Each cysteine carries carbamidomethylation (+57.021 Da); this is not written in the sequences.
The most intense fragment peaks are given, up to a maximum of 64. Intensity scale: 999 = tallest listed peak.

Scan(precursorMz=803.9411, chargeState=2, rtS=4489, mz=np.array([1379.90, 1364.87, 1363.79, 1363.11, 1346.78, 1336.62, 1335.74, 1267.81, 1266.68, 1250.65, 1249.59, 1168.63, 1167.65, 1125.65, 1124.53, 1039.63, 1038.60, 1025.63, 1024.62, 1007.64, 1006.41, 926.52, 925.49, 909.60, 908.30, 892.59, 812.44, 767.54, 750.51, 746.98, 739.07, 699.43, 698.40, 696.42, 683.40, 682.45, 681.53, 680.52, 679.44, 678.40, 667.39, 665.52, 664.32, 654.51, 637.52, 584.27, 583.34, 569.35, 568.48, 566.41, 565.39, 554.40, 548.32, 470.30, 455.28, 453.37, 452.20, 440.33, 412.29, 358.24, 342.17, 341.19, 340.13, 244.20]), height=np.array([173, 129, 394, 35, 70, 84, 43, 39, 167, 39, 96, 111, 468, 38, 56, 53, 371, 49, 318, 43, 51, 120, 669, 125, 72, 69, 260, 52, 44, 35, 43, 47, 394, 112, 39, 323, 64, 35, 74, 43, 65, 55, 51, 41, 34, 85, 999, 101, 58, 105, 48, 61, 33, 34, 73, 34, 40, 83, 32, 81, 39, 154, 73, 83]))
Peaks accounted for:
244.20,y2 +PK
358.24,y3 +N
583.34,y5 +PQ
698.40,y6 +D
812.44,y7 +N
925.49,y8 +I
1038.60,y9 +L
1167.65,y10 +E
1266.68,y11 +V
1379.90,y12 +L
440.33,b4
569.35,b5 +E
682.45,b6 +L
909.60,b8 +IN
1024.62,b9 +D
1363.79,b12 +PQN
565.39,y5-H2O
566.41,y5-NH3
665.52,b6-NH3
892.59,b8-NH3
1346.78,b12-NH3
412.29,a4
654.51,a6
767.54,a7
1335.74,a12
341.19,b3 or y3-NH3
1249.59,b11 or y11-NH3
584.27,y5+i
683.40,b6+i
699.43,y6+i
926.52,y8+i
1025.63,b9+i
1039.63,y9+i
1168.63,y10+i
1267.81,y11+i
1364.87,b12+i
Match: VQLVELINDPQNPK (99%)
Molecular formula: C71H119N19O23 | Calculated mass: 1605.8726 Da | Matched intensity: 81% | Cleavages seen: 10 of 13 | Measured neutral mass: 1605.868 Da

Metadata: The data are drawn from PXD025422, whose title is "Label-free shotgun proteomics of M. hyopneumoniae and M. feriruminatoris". Organisms in this study: Mesomycoplasma hyopneumoniae 232 and Mycoplasma feriruminatoris. Experimental condition: strain: 232; material: cells; medium: Hayflick medium without glucose with 0.5% sodium pyruvate; time: 48 h growth. Proteins were cut into peptides with trypsin. The fragmentation method was CID, and the measurements were made on LTQ Orbitrap Velos. Fragment masses are of low resolution, good to about 0.5 m/z.